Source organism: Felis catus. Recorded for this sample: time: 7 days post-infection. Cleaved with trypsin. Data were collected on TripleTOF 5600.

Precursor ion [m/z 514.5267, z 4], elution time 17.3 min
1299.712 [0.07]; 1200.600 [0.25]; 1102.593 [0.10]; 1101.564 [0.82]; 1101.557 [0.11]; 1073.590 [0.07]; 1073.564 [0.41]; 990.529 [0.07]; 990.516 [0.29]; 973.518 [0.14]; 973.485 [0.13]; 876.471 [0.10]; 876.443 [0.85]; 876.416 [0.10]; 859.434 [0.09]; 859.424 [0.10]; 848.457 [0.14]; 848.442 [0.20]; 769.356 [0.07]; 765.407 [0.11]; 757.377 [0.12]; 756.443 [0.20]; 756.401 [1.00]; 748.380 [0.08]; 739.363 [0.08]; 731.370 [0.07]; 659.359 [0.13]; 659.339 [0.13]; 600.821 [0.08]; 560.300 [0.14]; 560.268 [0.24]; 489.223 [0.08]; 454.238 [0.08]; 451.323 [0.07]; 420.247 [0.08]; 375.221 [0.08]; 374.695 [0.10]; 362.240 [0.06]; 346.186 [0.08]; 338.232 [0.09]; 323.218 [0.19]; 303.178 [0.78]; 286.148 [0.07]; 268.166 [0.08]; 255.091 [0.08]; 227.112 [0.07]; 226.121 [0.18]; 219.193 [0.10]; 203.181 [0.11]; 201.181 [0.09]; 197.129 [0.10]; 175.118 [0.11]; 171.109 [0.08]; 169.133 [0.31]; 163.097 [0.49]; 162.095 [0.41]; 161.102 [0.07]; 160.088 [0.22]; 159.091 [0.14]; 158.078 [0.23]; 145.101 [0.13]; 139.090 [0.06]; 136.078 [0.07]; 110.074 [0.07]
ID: [iTRAQ8plex]-DRDGQPQVVPVAADQR (0.99)
Mods: an iTRAQ 8-plex tag on the N-terminus | Calculated monoisotopic mass: 2054.0812 Da | Explained intensity: 41% | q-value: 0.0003 | Protein: Tenascin XB (TNXB, A0ABI7YZP1) | Species: Felis catus | Measured neutral mass: 2054.078 Da
Identified fragments:
y7 756.401
b5 876.443
y2 303.178
a7 1073.564
y5 560.268
b6 973.485
y6 659.339
b7 1101.557
y1 175.118
b5-17 859.424
b4^2 374.695
b8^2 600.821
b3^2 346.186
int PVA 268.166
b1 420.247
y7-17 739.363
b4 748.380
b9 1299.712
y2-17 286.148
b4-17 731.370